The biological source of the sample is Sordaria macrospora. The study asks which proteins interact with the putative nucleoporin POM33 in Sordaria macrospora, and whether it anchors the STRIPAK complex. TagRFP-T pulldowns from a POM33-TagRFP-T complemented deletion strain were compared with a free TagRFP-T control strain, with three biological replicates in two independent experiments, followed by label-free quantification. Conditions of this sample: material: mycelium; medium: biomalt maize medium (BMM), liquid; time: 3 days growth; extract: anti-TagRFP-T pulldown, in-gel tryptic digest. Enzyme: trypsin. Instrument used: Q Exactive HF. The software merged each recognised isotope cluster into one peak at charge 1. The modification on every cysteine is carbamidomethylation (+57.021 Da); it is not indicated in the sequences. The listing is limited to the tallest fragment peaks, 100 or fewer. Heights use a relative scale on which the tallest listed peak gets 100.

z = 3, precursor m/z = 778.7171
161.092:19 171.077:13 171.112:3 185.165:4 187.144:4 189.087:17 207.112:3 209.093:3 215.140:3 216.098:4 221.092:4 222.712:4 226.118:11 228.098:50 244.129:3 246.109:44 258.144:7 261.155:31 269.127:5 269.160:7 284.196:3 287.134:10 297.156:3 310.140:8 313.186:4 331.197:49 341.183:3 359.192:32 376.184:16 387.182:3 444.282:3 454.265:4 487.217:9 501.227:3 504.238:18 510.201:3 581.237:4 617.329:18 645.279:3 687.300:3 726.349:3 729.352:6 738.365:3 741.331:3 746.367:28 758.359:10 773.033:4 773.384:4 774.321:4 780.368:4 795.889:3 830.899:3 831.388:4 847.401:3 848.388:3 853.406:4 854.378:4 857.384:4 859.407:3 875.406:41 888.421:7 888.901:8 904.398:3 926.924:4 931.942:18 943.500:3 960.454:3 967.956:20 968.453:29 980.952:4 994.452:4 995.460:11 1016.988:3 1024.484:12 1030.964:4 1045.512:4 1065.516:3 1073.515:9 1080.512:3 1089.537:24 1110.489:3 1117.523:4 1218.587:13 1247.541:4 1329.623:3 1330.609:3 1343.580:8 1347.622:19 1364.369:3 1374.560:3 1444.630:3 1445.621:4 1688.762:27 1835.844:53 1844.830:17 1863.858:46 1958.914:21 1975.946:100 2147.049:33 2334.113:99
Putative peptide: TSGIISDANKEETLEELQDNK
Estimated confidence: high, 99%
Molecular formula: C96H160N26O41 | Calculated monoisotopic mass: 2333.1234 Da | Precursor mass error: +2.6 ppm | Share of listed intensity explained: 56% | Backbone bonds with an ion: 16 of 20 | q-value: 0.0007 | From protein: sphingolipid C(9)-methyltransferase (SMACR_02133, A0A8S8ZW78) | Residues: 229-249 | Neutral mass: 2333.129 Da | Specificity: one end was not made by the enzyme
Interpreted peaks: 1975.946 -> y17; 228.098 -> b3-H2O; 331.197 -> a4; 246.109 -> b3; 875.406 -> y7; 359.192 -> b4; 261.155 -> y2; 746.367 -> y6; 1089.537 -> y9; 1958.914 -> y17-NH3; 161.092 -> a2; 1347.622 -> y11; 931.942 -> y16 2+; 504.238 -> y4; 617.329 -> y5; 1844.830 -> y16-H2O; 189.087 -> b2; 376.184 -> y3; 171.077 -> b2-H2O; 1218.587 -> y10; 1073.515 -> y19 2+; 487.217 -> y4-NH3; 258.144 -> internal-KE; 888.421 -> y15 2+; 729.352 -> y6-NH3; 857.384 -> y7-H2O; 773.033 -> precursor-NH3 3+; 187.144 -> internal-TL-CO; 454.265 -> b5-H2O; 341.183 -> b4-H2O; 738.365 -> y12 2+; 830.899 -> y14 2+; 244.129 -> y2-NH3; 284.196 -> internal-GII; 1330.609 -> y11-NH3; 1329.623 -> b13-NH3; 859.407 -> b9; 171.112 -> internal-GI; 215.140 -> internal-TL; 501.227 -> internal-NKEE